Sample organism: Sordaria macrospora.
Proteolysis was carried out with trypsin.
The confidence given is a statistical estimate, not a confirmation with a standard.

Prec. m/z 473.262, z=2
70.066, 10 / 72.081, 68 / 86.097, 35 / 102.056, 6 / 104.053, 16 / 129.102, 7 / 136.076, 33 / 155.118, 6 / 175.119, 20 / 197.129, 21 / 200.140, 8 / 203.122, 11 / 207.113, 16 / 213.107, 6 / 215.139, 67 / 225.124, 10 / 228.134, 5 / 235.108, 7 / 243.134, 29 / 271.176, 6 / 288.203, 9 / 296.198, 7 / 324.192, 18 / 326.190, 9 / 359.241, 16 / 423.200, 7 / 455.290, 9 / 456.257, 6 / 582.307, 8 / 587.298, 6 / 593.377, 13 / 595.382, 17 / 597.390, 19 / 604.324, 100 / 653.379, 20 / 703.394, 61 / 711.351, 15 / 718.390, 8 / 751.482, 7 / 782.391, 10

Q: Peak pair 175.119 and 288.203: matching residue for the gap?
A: The observed gap, 113.084, agrees with the residue mass of leucine or isoleucine (L/I), 113.084.

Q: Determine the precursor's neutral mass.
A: 944.509 Da = 2 × (m/z − 1.00728).

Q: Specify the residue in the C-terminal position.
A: Arginine, symbol R.

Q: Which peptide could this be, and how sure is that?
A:
1. ELVMNALR	0.99

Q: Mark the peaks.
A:
immonium V	72.081
immonium L/I	86.097
a(1)	102.056
immonium M	104.053
y(1)	175.119
a(2)	215.139
b(2)-H2O	225.124
b(2)	243.134
y(2)-NH3	271.176
y(2)	288.203
b(3)-H2O	324.192
y(3)	359.241
y(4)-NH3	456.257
y(5)-NH3	587.298
y(5)	604.324
y(6)	703.394

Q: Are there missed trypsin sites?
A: No missed sites.

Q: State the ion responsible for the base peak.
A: The annotation at m/z 604.324 is y(5), which stands for the last 5 residues (MNALR), charge 1+.

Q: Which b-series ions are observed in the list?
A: b2.